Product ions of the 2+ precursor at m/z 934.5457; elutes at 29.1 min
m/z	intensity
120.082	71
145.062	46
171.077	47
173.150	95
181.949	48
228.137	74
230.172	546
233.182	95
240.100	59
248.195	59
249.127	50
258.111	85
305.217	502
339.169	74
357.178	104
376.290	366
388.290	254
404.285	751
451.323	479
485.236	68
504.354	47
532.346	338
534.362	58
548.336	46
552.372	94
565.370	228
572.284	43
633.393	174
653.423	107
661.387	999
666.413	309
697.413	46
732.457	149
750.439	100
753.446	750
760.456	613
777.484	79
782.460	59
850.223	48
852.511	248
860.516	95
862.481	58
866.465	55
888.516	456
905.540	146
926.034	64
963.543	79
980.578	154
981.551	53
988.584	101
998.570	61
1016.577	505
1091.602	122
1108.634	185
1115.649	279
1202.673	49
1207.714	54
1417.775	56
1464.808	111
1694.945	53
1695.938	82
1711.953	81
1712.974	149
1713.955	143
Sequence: (+304.21)-VQEVQQVSTNK(+304.21) (confidence 99%)
PTMs: a TMTpro tag on the N-terminus and a TMTpro tag on K11 | Calculated mass: 1867.0660 Da | Precursor mass error: +5.8 ppm | Bonds covered: 10 of 10 | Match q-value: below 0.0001 | Protein: Fatty acid synthase (Fasn, P19096) | Organism: Mus musculus | Residues whose order the peaks leave open: none
Interpreted peaks:
228.14 internal-VQ
240.10 internal-QE-H2O
258.11 internal-QE
305.22 intact tag
339.17 internal-QEV-H2O
357.18 internal-QEV
376.29 a1
404.29 b1
451.32 y1
485.24 internal-QEVQ
504.35 a2
532.35 b2
548.34 y2-NH3
565.37 y2
633.39 a3
661.39 b3
666.41 y3
732.46 a4
753.45 y4
760.46 b4
852.51 y5
860.52 a5
888.52 b5
926.03 precursor-NH3^2
963.54 y6-NH3
980.58 y6
988.58 a6
998.57 b6-H2O
1016.58 b6
1091.60 y7-NH3
1108.63 y7
1115.65 b7
1202.67 b8
1207.71 y8
1417.78 b10
1464.81 y10

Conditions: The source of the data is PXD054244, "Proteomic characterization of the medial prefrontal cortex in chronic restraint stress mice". The specimen is from Mus musculus. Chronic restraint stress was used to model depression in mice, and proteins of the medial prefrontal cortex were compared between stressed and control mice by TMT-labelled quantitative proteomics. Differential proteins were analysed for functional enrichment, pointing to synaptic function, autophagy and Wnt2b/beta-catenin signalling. Digest: trypsin. Run on Orbitrap Fusion Lumos.